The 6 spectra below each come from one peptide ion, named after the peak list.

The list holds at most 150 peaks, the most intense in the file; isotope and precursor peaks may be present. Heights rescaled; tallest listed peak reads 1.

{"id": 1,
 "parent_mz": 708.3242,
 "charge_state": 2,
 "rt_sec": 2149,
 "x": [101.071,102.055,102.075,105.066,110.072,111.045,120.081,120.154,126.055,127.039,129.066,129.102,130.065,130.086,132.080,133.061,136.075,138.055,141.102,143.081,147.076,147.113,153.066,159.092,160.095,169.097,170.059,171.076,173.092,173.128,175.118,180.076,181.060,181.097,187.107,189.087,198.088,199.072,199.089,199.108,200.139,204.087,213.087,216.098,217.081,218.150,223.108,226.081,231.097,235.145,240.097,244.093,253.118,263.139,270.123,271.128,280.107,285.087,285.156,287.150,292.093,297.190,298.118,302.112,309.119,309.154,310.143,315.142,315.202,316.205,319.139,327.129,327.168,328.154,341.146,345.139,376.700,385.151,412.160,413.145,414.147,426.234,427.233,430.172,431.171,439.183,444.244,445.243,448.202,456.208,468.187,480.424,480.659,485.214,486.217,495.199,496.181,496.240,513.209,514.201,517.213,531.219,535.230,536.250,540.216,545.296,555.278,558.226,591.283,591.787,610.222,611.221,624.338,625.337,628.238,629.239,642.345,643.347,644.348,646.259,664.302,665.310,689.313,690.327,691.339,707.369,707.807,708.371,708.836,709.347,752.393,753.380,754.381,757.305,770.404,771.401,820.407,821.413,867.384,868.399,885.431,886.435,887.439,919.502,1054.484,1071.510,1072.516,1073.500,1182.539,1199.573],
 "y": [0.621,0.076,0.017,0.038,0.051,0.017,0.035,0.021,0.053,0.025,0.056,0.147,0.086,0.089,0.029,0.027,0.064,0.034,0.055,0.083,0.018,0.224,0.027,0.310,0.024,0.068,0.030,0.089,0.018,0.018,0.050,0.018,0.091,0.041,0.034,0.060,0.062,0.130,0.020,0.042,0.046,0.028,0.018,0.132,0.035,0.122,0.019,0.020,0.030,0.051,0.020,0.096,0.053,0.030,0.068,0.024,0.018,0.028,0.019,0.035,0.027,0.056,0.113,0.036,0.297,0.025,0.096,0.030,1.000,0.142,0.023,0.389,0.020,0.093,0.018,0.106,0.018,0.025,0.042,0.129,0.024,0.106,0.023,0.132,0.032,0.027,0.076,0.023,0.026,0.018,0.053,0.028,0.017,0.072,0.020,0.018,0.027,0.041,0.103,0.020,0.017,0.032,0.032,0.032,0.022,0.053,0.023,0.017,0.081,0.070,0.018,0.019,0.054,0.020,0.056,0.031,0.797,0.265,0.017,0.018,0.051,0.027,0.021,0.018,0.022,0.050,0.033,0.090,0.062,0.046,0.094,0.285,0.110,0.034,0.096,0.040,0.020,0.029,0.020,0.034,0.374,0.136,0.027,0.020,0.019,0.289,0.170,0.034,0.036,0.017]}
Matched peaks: 101.071: Q immonium | 102.055: a1 | 102.075: Q immonium 13C | 129.102: y1-H2O | 130.086: y1-NH3 | 141.102: internal PA-CO | 147.113: y1 | 159.092: W immonium | 160.095: W immonium 13C | 169.097: internal PA | 181.097: internal PT-H2O | 189.087: a2 | 198.088: internal SQ-H2O | 199.072: b2-H2O | 199.089: internal SQ-H2O 13C | 199.108: internal PT | 200.139: y2-H2O | 213.087: internal TE-H2O | 216.098: internal SQ | 217.081: b2 | 218.150: y2 | 231.097: internal TE | 244.093: internal DQ | 287.150: internal QW-CO | 297.190: y3-H2O | 302.112: internal WD | 309.154: internal QPT-H2O | 315.142: internal QW | 315.202: y3 | 316.205: y3 13C | 327.129: b3-H2O | 327.168: internal QPT | 341.146: internal DQP | 345.139: b3 | 376.700: y7-H2O 2+ | 426.234: y4-H2O | 430.172: internal QWD | 431.171: internal QWD 13C | 444.244: y4 | 445.243: y4 13C | 456.208: internal QPTE | 496.240: internal PTEPA | 513.209: b4-H2O | 531.219: b4 | 545.296: y5 | 591.283: y10-H2O 2+ | 591.787: y10-H2O 2+ 13C | 624.338: y6-H2O | 625.337: y6-H2O 13C | 628.238: b5-H2O | 629.239: b5-H2O 13C | 642.345: y6 | 643.347: y6 13C | 644.348: y6 13C2 | 752.393: y7-H2O | 753.380: y7-NH3 | 754.381: y7-NH3 13C | 770.404: y7 | 771.401: y7 13C | 868.399: y8-NH3 | 885.431: y8 | 886.435: y8 13C | 887.439: y8 13C2 | 1054.484: y9-NH3 | 1071.510: y9 | 1072.516: y9 13C | 1182.539: y10-NH3 | 1199.573: y10
Candidate sequences:
1. ESQWDQPTEPAK (prob. 99%)

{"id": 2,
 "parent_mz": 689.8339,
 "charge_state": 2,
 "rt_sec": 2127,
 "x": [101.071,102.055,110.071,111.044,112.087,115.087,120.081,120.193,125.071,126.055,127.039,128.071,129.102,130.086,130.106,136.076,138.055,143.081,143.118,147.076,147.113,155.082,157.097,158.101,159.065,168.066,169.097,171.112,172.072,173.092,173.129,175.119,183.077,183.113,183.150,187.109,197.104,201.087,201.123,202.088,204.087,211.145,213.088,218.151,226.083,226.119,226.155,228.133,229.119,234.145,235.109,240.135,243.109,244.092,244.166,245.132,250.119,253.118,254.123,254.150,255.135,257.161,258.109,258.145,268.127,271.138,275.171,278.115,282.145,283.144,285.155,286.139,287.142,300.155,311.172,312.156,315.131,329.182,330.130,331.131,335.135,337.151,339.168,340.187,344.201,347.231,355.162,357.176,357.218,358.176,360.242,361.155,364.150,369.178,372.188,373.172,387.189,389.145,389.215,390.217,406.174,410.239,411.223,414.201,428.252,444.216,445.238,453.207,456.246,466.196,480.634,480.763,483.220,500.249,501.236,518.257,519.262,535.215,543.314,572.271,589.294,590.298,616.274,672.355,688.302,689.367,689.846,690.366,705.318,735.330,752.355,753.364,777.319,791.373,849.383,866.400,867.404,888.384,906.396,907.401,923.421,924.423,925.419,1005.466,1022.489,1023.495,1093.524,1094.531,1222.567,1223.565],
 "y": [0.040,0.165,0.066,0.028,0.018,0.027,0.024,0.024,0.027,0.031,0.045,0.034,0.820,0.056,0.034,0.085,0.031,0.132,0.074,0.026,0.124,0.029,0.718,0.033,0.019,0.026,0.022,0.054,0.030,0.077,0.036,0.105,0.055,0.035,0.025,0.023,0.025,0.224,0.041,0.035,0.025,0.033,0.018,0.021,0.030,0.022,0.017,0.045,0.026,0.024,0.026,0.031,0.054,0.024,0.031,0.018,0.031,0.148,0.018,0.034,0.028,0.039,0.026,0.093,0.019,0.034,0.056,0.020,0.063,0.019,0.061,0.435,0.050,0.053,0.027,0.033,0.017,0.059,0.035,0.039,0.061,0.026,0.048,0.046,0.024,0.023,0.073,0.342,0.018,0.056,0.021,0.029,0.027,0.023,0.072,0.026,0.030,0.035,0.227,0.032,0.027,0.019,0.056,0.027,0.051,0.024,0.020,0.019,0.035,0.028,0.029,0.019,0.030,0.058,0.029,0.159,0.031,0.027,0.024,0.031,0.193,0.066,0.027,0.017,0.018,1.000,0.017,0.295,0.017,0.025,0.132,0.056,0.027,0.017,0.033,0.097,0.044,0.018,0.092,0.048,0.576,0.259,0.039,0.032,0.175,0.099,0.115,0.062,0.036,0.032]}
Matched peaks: 101.071: Q immonium | 102.055: E immonium | 129.102: a2 | 130.086: y1-NH3 | 130.106: a2 13C | 136.076: Y immonium | 143.118: internal AV-CO | 147.113: y1 | 157.097: b2 | 158.101: b2 13C | 171.112: internal AV | 172.072: internal GN | 173.092: internal EA-CO | 183.077: internal EA-H2O | 201.087: internal EA | 201.123: internal VE-CO | 202.088: internal EA 13C | 226.083: internal EN-H2O | 228.133: internal AVG | 229.119: internal VE | 235.109: internal YA | 243.109: internal NQ | 244.092: internal EN | 250.119: internal NY-CO | 257.161: y2-H2O | 258.145: a3 | 268.127: b3-H2O | 271.138: internal VGN | 275.171: y2 | 278.115: internal NY | 282.145: internal VEA-H2O | 286.139: b3 | 287.142: b3 13C | 300.155: internal VEA | 315.131: internal AEN | 329.182: a4 | 335.135: internal GNY | 339.168: b4-H2O | 357.176: b4 | 358.176: b4 13C | 364.150: internal YAE | 372.188: y3-NH3 | 389.215: y3 | 390.217: y3 13C | 406.174: internal GNYA | 428.252: a5 | 453.207: y8-H2O 2+ | 456.246: b5 | 500.249: y4-H2O | 518.257: y4 | 519.262: y4 13C | 572.271: y5-NH3 | 589.294: y5 | 590.298: y5 13C | 735.330: y6-NH3 | 752.355: y6 | 753.364: y6 13C | 866.400: y7 | 867.404: y7 13C | 906.396: y8-NH3 | 907.401: y8-NH3 13C | 923.421: y8 | 924.423: y8 13C | 925.419: y8 13C2 | 1005.466: y9-NH3 | 1022.489: y9 | 1023.495: y9 13C | 1093.524: y10 | 1094.531: y10 13C | 1222.567: y11 | 1223.565: y11 13C
Candidate sequences:
1. GVEAVGNYAENQK (prob. 99%)

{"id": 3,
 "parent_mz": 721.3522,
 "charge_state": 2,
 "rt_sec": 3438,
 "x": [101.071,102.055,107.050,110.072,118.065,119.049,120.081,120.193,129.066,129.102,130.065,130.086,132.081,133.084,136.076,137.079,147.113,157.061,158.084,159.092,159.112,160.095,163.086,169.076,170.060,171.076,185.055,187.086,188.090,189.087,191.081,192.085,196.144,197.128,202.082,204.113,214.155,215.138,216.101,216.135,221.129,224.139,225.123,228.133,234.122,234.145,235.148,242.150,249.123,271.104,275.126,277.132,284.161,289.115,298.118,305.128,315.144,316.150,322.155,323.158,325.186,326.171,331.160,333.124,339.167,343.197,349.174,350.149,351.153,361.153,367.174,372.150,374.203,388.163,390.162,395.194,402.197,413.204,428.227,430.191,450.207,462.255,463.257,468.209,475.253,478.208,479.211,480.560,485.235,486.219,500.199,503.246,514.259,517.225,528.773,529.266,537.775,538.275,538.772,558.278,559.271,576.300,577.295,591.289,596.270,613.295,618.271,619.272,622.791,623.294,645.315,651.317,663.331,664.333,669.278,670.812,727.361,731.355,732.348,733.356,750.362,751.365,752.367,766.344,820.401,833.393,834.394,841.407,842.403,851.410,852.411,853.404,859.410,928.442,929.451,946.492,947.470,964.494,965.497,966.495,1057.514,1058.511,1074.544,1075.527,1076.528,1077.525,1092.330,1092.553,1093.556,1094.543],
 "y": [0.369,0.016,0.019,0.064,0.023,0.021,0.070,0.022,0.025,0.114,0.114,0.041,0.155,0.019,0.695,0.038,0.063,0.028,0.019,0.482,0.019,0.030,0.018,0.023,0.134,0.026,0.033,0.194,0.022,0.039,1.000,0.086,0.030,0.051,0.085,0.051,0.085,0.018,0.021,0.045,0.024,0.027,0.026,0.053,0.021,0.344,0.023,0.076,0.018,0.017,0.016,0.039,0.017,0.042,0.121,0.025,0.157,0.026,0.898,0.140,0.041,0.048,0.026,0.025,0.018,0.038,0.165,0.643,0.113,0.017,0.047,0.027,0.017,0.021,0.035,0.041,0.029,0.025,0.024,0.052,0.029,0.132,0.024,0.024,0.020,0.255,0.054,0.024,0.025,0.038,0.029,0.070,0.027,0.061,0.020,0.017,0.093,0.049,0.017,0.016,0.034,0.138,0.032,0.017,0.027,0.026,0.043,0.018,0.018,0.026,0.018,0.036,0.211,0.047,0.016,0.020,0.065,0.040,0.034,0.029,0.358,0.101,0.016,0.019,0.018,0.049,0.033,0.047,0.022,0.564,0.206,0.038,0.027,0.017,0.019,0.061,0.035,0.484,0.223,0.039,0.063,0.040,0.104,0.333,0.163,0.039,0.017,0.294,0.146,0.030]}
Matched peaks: 101.071: Q immonium | 129.102: y1-H2O | 130.086: y1-NH3 | 136.076: Y immonium | 137.079: Y immonium 13C | 147.113: y1 | 159.092: W immonium | 160.095: W immonium 13C | 171.076: internal TS-H2O | 189.087: internal TS | 197.128: internal LT-H2O | 202.082: internal SN | 214.155: internal QL-CO | 215.138: internal LT | 216.135: y2-H2O | 228.133: internal NL | 234.145: y2 | 235.148: y2 13C | 242.150: internal QL | 271.104: internal SSN-H2O | 289.115: internal SSN | 315.144: internal WQ | 316.150: internal LDS | 322.155: a2 | 323.158: a2 13C | 325.186: internal QLT-H2O | 331.160: y3-H2O | 343.197: internal QLT | 349.174: y3 | 350.149: b2 | 351.153: b2 13C | 367.174: y7-NH3 2+ | 390.162: internal TSSN | 402.197: internal SSNL | 428.227: internal WQL | 430.191: internal SNLD | 462.255: y4 | 463.257: y4 13C | 478.208: b3 | 479.211: b3 13C | 537.775: y10-H2O 2+ | 538.275: y10-H2O 2+ 13C | 538.772: y10-H2O 2+ 13C2 | 559.271: y5-NH3 | 576.300: y5 | 591.289: b4 | 645.315: y6-H2O | 663.331: y6 | 664.333: y6 13C | 732.348: y7-H2O | 733.356: y7-H2O 13C | 750.362: y7 | 751.365: y7 13C | 752.367: y7 13C2 | 833.393: y8-H2O | 834.394: y8-H2O 13C | 851.410: y8 | 852.411: y8 13C | 946.492: y9-H2O | 947.470: y9-NH3 | 964.494: y9 | 965.497: y9 13C | 966.495: y9 13C2 | 1074.544: y10-H2O | 1075.527: b9-H2O | 1076.528: b9-H2O 13C | 1077.525: b9-H2O 13C2 | 1092.553: y10 | 1093.556: y10 13C
Candidate sequences:
1. YWQLTSSNLDSK (prob. 99%)

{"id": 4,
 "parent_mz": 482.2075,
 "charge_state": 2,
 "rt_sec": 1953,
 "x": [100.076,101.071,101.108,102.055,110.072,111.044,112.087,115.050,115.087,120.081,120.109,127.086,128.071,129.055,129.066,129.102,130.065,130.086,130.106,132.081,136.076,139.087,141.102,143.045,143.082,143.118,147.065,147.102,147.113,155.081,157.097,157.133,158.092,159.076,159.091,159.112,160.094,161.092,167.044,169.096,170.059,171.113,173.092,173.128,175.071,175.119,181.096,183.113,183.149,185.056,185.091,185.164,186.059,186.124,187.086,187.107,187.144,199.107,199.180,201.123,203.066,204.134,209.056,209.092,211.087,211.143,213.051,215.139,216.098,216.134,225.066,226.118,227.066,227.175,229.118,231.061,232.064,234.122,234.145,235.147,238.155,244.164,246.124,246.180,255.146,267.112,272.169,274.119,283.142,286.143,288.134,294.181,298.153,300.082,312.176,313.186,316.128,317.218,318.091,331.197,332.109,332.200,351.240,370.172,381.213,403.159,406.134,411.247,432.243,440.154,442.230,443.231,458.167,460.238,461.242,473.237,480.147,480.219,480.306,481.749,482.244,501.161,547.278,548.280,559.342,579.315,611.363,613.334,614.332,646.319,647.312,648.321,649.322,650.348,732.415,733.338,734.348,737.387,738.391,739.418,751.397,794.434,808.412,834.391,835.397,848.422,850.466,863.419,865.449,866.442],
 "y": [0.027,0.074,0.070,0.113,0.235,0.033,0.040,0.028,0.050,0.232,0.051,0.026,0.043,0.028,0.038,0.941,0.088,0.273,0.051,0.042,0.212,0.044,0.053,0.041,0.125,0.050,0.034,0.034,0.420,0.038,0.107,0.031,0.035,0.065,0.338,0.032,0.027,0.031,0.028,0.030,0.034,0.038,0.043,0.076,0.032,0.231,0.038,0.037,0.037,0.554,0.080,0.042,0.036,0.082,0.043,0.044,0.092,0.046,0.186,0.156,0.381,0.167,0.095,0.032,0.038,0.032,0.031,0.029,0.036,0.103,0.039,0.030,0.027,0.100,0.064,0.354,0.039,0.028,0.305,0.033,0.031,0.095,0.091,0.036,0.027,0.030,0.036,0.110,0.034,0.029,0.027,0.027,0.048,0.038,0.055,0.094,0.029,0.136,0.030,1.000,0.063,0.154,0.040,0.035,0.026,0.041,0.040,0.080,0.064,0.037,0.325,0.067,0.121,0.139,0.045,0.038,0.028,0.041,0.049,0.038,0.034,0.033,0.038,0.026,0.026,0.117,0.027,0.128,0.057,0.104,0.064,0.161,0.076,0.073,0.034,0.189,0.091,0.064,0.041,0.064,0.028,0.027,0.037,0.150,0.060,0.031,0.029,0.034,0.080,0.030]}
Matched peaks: 101.108: K immonium | 102.055: E immonium | 129.102: y1-H2O | 130.086: y1-NH3 | 130.106: y1-H2O 13C | 147.113: y1 | 159.091: W immonium | 160.094: W immonium 13C | 203.066: a2 | 213.051: b2-H2O | 216.134: y2-H2O | 231.061: b2 | 232.064: b2 13C | 234.145: y2 | 235.147: y2 13C | 300.082: b3-H2O | 313.186: y3-H2O | 318.091: b3 | 331.197: y3 | 332.200: y3 13C | 403.159: internal SWE | 442.230: y4-H2O | 443.231: y4-H2O 13C | 460.238: y4 | 461.242: y4 13C | 646.319: y5
Candidate sequences:
1. DDSWEPSK (prob. 99%)

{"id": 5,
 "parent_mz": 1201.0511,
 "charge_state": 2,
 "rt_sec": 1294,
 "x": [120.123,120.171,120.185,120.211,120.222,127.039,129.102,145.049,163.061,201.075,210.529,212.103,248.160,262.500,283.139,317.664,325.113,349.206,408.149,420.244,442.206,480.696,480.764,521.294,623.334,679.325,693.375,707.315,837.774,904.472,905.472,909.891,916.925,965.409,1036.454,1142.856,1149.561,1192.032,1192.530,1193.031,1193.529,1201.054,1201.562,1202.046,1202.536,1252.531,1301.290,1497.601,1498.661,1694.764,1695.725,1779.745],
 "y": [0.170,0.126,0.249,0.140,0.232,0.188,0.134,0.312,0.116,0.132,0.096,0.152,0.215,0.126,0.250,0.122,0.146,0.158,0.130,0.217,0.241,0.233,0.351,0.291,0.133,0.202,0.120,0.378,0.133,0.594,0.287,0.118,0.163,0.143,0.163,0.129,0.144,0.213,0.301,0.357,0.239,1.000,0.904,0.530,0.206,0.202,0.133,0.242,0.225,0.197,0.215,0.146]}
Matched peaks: 129.102: y1-H2O | 212.103: internal PN | 248.160: y2 | 283.139: internal APN | 349.206: y3 | 420.244: y4 | 442.206: b5 | 521.294: y5 | 679.325: a8 | 693.375: y7 | 707.315: b8 | 904.472: y9 | 905.472: y9 13C | 965.409: b11 | 1036.454: b12 | 1149.561: y12 | 1192.032: precursor-H2O 2+ | 1192.530: precursor-H2O 2+ 13C | 1193.031: precursor-H2O 2+ 13C2 | 1193.529: precursor-H2O 2+ 13C3 | 1201.054: precursor 2+ | 1201.562: precursor 2+ 13C | 1252.531: b14 | 1497.601: b17 | 1694.764: y18 | 1779.745: b20
Candidate sequences:
1. AANNAAGHGSNATDSSAPNATTATTK (prob. 90%)

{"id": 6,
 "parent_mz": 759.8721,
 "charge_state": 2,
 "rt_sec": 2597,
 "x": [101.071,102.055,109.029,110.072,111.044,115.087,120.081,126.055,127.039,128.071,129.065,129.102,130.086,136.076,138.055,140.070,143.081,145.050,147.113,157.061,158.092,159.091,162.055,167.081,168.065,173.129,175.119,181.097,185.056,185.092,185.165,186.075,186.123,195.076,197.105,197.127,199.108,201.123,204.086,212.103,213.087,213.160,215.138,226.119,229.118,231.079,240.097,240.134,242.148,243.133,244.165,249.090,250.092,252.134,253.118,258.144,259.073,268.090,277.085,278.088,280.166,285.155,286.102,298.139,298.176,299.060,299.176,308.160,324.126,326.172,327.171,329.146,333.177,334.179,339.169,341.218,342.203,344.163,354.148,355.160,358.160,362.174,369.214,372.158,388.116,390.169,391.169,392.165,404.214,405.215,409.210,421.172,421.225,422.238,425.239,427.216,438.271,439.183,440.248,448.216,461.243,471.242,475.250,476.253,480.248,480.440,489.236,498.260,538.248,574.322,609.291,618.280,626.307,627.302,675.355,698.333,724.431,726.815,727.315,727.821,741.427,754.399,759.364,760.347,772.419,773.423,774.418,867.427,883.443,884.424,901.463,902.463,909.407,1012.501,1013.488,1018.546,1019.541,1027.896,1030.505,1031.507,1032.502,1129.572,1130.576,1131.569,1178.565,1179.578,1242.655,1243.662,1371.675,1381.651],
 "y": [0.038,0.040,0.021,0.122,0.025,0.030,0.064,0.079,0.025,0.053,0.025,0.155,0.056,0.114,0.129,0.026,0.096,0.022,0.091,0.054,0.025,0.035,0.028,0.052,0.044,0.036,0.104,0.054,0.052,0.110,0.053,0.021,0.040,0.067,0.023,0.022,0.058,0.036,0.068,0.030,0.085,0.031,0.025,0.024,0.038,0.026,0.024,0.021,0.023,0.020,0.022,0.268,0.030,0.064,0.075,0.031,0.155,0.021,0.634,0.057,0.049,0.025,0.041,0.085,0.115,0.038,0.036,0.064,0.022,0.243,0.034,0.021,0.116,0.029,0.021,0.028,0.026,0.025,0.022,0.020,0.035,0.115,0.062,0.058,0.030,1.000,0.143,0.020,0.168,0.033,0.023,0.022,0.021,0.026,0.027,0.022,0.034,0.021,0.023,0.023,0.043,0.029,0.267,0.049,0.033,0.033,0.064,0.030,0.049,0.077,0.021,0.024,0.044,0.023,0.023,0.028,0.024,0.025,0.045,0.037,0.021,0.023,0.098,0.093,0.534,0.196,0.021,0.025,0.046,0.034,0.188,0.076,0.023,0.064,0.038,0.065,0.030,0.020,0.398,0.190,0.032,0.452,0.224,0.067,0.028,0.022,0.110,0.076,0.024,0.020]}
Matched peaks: 101.071: internal AG-CO | 102.055: E immonium | 115.087: internal AA-CO | 129.065: internal AG | 129.102: y1-H2O | 130.086: y1-NH3 | 143.081: internal AA | 147.113: y1 | 173.129: internal TV-CO | 181.097: internal PT-H2O | 185.165: internal IV-CO | 199.108: internal PT | 201.123: internal TV | 213.087: b2-CH4SO | 213.160: internal IV | 215.138: internal EI-CO | 229.118: internal VE | 242.148: internal VAA | 243.133: internal EI | 249.090: a2 | 250.092: a2 13C | 258.144: y2-H2O | 259.073: b2-H2O | 277.085: b2 | 278.088: b2 13C | 280.166: internal PTV-H2O | 298.176: internal PTV | 299.176: internal PTV 13C | 326.172: b3-CH4SO | 327.171: b3-CH4SO 13C | 329.146: internal AAGE | 333.177: y3 | 334.179: y3 13C | 342.203: internal EIV | 358.160: internal VEE | 362.174: a3 | 369.214: internal PTVA | 372.158: b3-H2O | 390.169: b3 | 391.169: b3 13C | 404.214: y4 | 405.215: y4 13C | 425.239: b4-CH4SO | 427.216: internal EPTV | 440.248: internal PTVAA | 461.243: a4 | 471.242: internal EIVE | 475.250: y5 | 476.253: y5 13C | 489.236: b4 | 574.322: y6 | 618.280: b5 | 772.419: y8 | 773.423: y8 13C | 883.443: y9-H2O | 901.463: y9 | 902.463: y9 13C | 1012.501: y10-H2O | 1030.505: y10 | 1031.507: y10 13C | 1032.502: y10 13C2 | 1129.572: y11 | 1130.576: y11 13C | 1242.655: y12 | 1243.662: y12 13C
Candidate sequences:
1. M(ox)EIVEEPTVAAGEK (prob. 99%)

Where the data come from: The sample comes from Drosophila melanogaster. The digestion used trypsin. For these measurements the instrument was Q Exactive and fragmentation was done by HCD.